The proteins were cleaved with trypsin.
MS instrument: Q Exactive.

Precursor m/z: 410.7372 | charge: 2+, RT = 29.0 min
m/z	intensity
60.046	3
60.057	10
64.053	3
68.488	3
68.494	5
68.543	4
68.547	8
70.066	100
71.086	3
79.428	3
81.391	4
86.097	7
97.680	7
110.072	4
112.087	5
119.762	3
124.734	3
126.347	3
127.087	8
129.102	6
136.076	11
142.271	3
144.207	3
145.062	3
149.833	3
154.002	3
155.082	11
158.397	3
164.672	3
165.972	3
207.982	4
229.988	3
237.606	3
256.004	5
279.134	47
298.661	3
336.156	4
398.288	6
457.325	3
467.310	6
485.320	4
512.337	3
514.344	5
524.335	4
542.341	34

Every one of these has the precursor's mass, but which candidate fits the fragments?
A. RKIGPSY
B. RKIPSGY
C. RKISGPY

Candidate C: RKISGPY.

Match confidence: 90%
Peaks accounted for: 279.134 (y2); 336.156 (y3); 398.288 (b3); 485.320 (b4); 542.341 (b5); 467.310 (b4-H2O); 524.335 (b5-H2O); 457.325 (a4); 514.344 (a5); 127.087 (int(GP-CO)); 145.062 (int(SG)); 155.082 (int(GP)); 60.046 (imm S); 70.066 (imm P); 86.097 (imm L/I); 112.087 (imm R-NH3); 136.076 (imm Y)